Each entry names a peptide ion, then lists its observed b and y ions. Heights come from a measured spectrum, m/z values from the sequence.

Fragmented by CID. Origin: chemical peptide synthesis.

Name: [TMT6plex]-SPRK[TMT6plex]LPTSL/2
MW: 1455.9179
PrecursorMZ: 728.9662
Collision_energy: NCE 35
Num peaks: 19
317.20 310 b1
320.18 10 y3
414.26 10 b2
417.23 140 y4
444.29 10 y6 2+
464.31 320 b4 2+
520.85 999 b5 2+
522.34 30 y7 2+
530.32 60 y5
569.38 130 b6 2+
570.36 569 b3
619.90 470 b7 2+
663.42 739 b8 2+
887.58 280 y6
927.61 70 b4
1040.70 310 b5
1043.68 30 y7
1140.73 370 y8
1238.80 20 b7

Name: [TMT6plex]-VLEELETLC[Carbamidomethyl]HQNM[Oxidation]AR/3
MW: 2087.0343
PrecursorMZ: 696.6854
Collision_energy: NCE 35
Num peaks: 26
329.24 222 b1
386.68 333 y6 2+
442.32 111 b2
466.69 444 y7 2+
507.23 444 y4
523.24 222 y8 2+
571.37 888 b3
573.76 777 y9 2+
635.29 666 y5
638.28 111 y10 2+
700.41 777 b4
727.38 222 b10 2+
772.35 888 y6
791.41 666 b11 2+
813.49 777 b5
848.43 444 b12 2+
880.41 222 y14 2+
921.95 222 b13 2+
932.38 888 y7
942.53 999 b6
957.47 333 b14 2+
1043.58 444 b7
1045.47 222 y8
1146.51 111 y9
1156.67 111 b8
1316.70 222 b9

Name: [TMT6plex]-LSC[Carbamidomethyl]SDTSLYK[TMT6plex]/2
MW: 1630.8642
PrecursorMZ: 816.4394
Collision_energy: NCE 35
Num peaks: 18
343.25 180 b1
376.28 240 y1
430.29 100 b2
539.34 340 y2
590.32 80 b3
652.42 130 y3
677.35 60 b4
739.46 230 y4
792.38 999 b5
840.50 899 y5
893.42 100 b6
955.53 110 y6
980.46 150 b7
1042.56 170 y7
1093.54 220 b8
1202.59 140 y8
1256.60 210 b9
1289.62 410 y9

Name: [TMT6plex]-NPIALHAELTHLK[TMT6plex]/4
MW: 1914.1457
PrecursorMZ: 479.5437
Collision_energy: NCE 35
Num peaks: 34
209.48 20 y3 3+
245.18 20 y2 2+
344.21 290 b1
364.24 80 y4 2+
376.28 809 y1
393.23 929 y8 3+
420.78 100 y5 2+
430.93 260 y9 3+
438.27 529 b6 2+
441.27 70 b2
454.61 170 y10 3+
473.79 60 b7 2+
485.30 60 y6 2+
489.36 699 y2
492.30 10 y11 3+
513.97 160 b12 3+
520.82 999 y7 2+
524.65 90 y12 3+
538.31 300 b8 2+
554.35 150 b3
589.35 669 y8 2+
594.85 310 b9 2+
625.39 430 b4
626.42 220 y3
645.37 490 b10 2+
681.41 639 y10 2+
713.90 180 b11 2+
727.47 40 y4
737.95 30 y11 2+
738.47 490 b5
786.48 20 y12 2+
840.55 20 y5
969.59 10 y6
1040.63 10 y7

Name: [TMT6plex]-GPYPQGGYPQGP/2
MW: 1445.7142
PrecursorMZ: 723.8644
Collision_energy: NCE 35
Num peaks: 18
287.19 10 b1
301.15 20 y3
398.20 480 y4
547.31 190 b3
561.27 100 y5
618.29 40 y6
644.36 180 b4
675.31 160 y7
772.42 50 b5
803.37 60 y8
829.44 30 b6
886.46 110 b7
900.42 140 y9
1049.53 999 b8
1146.58 20 b9
1160.54 20 y11
1274.64 120 b10
1331.66 20 b11

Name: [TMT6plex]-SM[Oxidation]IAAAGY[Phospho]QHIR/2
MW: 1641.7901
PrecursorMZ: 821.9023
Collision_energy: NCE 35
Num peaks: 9
648.36 20 b4
719.40 20 b5
790.43 999 b6
796.35 10 y5
853.37 20 y6
924.41 20 y7
995.45 20 y8
1066.48 30 y9
1468.69 10 b11

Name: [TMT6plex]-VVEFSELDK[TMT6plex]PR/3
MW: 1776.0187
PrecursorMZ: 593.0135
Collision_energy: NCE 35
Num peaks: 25
175.12 60 y1
272.17 110 y2
315.22 999 y3 2+
329.24 90 b1
372.73 50 y4 2+
428.31 60 b2
429.27 569 y5 2+
493.80 20 y6 2+
537.31 40 y7 2+
557.35 240 b3
610.85 240 y8 2+
629.43 130 y3
675.37 40 y9 2+
704.42 70 b4
724.90 290 y10 2+
744.46 60 y4
753.43 659 b9 2+
791.45 50 b5
801.96 120 b10 2+
857.54 20 y5
920.49 220 b6
1033.58 20 b7
1073.62 10 y7
1148.60 430 b8
1220.68 10 y8

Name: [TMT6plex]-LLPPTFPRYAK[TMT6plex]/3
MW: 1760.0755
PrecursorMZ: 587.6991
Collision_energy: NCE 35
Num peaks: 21
188.64 10 y1 2+
343.25 240 b1
376.28 100 y1
432.27 40 y5 2+
447.31 60 y2
456.34 360 b2
505.80 20 y6 2+
553.39 20 b3
556.33 30 y7 2+
576.36 90 b8 2+
604.85 70 y8 2+
610.38 130 y3
653.38 999 y9 2+
693.41 20 b10 2+
709.92 460 y10 2+
751.49 70 b5
766.48 160 y4
898.56 50 b6
1151.71 30 b8
1208.70 20 y8
1305.75 20 y9

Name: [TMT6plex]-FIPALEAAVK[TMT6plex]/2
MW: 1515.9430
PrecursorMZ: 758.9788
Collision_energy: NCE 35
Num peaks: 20
376.28 170 y1
377.24 480 b1
475.34 90 y2
490.32 559 b2
514.32 10 y8 2+
546.38 70 y3
570.86 20 y9 2+
587.38 10 b3
617.42 150 y4
658.41 70 b4
746.46 80 y5
771.50 40 b5
859.55 50 y6
900.54 90 b6
930.58 30 y7
971.58 50 b7
1027.63 999 y8
1042.61 70 b8
1140.72 120 y9
1141.68 150 b9

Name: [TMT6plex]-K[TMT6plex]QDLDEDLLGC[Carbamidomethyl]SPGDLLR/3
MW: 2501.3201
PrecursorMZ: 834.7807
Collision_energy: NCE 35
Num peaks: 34
358.25 10 b2 2+
401.29 110 y3
415.76 330 b3 2+
459.23 10 y8 2+
472.30 50 b4 2+
529.82 450 b5 2+
573.34 10 y5
587.43 10 b1
594.34 60 b6 2+
651.85 999 b7 2+
670.39 130 y6
708.39 559 b8 2+
715.49 10 b2
757.42 110 y7
764.93 559 b9 2+
793.45 180 b10 2+
873.46 100 b11 2+
916.98 60 b12 2+
917.45 130 y8
943.60 10 b4
965.50 10 b13 2+
974.47 380 y9
994.01 10 b14 2+
1051.53 170 b15 2+
1058.62 20 b5
1087.56 130 y10
1108.07 40 b16 2+
1164.61 50 b17 2+
1200.64 130 y11
1302.69 10 b7
1315.67 30 y12
1415.78 20 b8
1444.71 50 y13
1672.82 60 y15

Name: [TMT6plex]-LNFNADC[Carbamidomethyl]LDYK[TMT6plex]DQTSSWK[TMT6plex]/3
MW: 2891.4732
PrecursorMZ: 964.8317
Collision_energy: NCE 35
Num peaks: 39
343.25 120 b1
376.28 250 y1
457.30 80 b2
540.78 20 y7 2+
562.36 100 y2
604.37 70 b3
649.39 100 y3
718.41 170 b4
719.41 150 y8 2+
736.42 190 y4
789.45 110 b5
800.94 999 y9 2+
837.47 150 y5
858.45 130 y10 2+
904.47 509 b6
906.97 200 b11 2+
915.00 230 y11 2+
965.53 30 y6
995.01 589 y12 2+
1028.51 130 b13 2+
1052.52 90 y13 2+
1064.50 70 b7
1079.04 70 b14 2+
1080.55 160 y7
1088.04 110 y14 2+
1122.55 60 b15 2+
1145.06 80 y15 2+
1166.07 60 b16 2+
1177.59 70 b8
1218.60 110 y16 2+
1259.11 80 b17 2+
1275.62 330 y17 2+
1292.61 649 b9
1437.81 30 y8
1455.68 60 b10
1600.87 50 y9
1715.90 20 y10
1927.96 20 b12
1989.02 20 y12

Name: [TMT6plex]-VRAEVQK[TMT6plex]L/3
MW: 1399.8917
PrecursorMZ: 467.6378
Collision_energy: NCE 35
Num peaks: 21
243.17 290 b2 2+
278.69 100 b3 2+
309.21 30 y3 2+
329.24 589 b1
343.21 999 b4 2+
358.75 30 y4 2+
392.75 180 b5 2+
456.78 380 b6 2+
458.79 70 y6 2+
485.34 30 b2
489.36 849 y2
536.84 60 y7 2+
556.38 190 b3
617.42 669 y3
635.41 80 b7 2+
685.42 80 b4
716.49 450 y4
784.49 70 b5
845.53 40 y5
912.55 80 b6
916.57 90 y6

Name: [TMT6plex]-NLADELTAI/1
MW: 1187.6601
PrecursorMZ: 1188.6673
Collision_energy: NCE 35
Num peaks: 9
344.21 40 b1
457.30 120 b2
528.33 150 b3
546.31 10 y5
643.36 969 b4
772.40 829 b5
885.49 999 b6
986.54 869 b7
1057.57 879 b8